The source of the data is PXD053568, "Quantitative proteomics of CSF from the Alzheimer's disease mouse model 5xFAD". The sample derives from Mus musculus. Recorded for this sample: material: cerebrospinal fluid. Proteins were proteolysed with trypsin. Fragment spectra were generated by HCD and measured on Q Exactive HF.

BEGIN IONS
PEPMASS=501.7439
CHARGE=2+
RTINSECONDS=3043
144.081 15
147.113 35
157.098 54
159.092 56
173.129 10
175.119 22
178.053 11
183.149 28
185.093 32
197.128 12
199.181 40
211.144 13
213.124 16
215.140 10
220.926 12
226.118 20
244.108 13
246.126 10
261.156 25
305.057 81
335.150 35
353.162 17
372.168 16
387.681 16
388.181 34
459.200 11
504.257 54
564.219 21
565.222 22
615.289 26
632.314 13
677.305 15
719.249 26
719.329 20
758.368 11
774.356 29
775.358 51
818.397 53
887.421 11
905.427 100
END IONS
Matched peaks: {"y1": 147.113, "y2": 261.156, "y4": 504.257, "y5": 632.314, "y6": 818.397, "y7": 905.427, "b2": 185.093, "y5-NH3": 615.289, "y7-H2O": 887.421, "b3-H2O": 353.162, "a2": 157.098, "internal GW": 244.108, "internal WQG": 372.168, "internal SWQG": 459.200, "imm(W)": 159.092}
Rank 1: PSWQGWNK
Posterior probability: 99%
Elemental formula: C47H63N13O12
Explained intensity: 47%
Protein match: Calsyntenin-3 (Clstn3, Q99JH7)
Protein positions: 244-251
Order not fixed by the main ion series: G5-W6